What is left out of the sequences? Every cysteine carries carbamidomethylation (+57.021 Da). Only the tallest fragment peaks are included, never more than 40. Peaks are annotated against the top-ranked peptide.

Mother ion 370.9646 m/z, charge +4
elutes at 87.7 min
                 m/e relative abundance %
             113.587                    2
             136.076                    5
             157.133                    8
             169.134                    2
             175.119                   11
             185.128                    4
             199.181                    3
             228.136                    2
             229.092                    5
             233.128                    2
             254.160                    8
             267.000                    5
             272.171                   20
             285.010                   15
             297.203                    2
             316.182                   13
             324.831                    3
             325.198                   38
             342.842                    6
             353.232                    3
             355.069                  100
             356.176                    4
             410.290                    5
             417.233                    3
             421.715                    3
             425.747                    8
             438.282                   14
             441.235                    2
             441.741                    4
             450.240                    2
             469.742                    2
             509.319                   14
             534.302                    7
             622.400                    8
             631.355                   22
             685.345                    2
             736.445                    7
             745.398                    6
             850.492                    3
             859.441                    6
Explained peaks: y1 +R at 175.119; y2 +P at 272.171; y4 +YV at 534.302; y5 +P at 631.355; y5 2+ at 316.182; y6 +N at 745.398; y7 +N at 859.441; b2 +RP at 254.160; b3 +A at 325.198; b4 +I at 438.282; b5 +A at 509.319; b6 +I at 622.400; b7 +N at 736.445; b8 +N at 850.492; b8 2+ at 425.747; y3-H2O at 353.232; y7-NH3 2+ at 421.715; b8-NH3 2+ at 417.233; a3 at 297.203; a4 at 410.290; int. AI-CO at 157.133; int. AI at 185.128; int. IN at 228.136; int. NN at 229.092; Imm-Y at 136.076
Call: RPAIAINNPYVPR
Reliability: 99%
Lower-ranked matches: none in contention
Modified residues: none
Formula: C67H109N21O17
Calculated mass: 1479.8310 Da
Share of listed intensity explained: 60%
Bonds covered: 10 of 12
Protein match: Kappa-casein (CSN3, P07498)
Position in protein: 66-78
Measured neutral mass: 1479.829 Da
Residues the ladder does not order: R1-P2, Y10-V11

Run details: organism=Homo sapiens. Proteins were digested with trypsin. These are HCD spectra.